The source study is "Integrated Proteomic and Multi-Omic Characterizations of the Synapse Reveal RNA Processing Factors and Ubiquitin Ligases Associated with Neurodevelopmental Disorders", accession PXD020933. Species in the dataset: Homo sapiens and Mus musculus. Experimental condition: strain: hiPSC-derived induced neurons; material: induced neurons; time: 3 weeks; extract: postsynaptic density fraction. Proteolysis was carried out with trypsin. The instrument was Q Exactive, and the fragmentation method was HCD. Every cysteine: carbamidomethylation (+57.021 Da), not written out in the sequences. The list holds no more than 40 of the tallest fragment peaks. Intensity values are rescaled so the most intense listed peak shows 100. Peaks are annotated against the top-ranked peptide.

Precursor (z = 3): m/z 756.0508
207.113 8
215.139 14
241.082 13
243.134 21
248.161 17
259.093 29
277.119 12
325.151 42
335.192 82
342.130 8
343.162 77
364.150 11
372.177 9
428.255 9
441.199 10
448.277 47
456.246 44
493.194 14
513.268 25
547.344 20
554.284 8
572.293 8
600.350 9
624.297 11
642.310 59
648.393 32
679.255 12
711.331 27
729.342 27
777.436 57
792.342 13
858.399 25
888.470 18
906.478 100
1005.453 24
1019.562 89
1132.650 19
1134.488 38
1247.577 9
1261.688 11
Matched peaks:
215.14: internal EI-CO
241.08: internal EE-H2O
243.13: internal EI
248.16: y(2)+
259.09: internal EE
277.12: internal FE
325.15: b(3)-H2O+
335.19: y(3)+
343.16: b(3)+
364.15: internal ESF
372.18: internal EEI
448.28: y(4)+
456.25: b(4)+
493.19: internal ESFE
513.27: b(5)+
547.34: y(5)+
624.30: b(6)-H2O+
642.31: b(6)+
648.39: y(6)+
711.33: b(7)-H2O+
729.34: b(7)+
777.44: y(7)+
858.40: b(8)-H2O+
888.47: y(8)-H2O+
906.48: y(8)+
1005.45: b(9)+
1019.56: y(9)+
1132.65: y(10)+
1134.49: b(10)+
1247.58: b(11)+
1261.69: y(11)+
Proposed sequence: (+26)-TSQIGESFEEILEETVISTK
Confidence: high, 85%
Runners-up: nothing close
PTMs: an acetaldehyde adduct on the N-terminus
Calculated monoisotopic mass: 2265.1264 Da
Precursor error: +1.8 ppm
Cleavages seen: 15 of 19
Protein: Alpha-internexin (INA, Q16352)
Position in protein: 463-482
Order not fixed by the main ion series: T1-Q3, F8-E9, T19-K20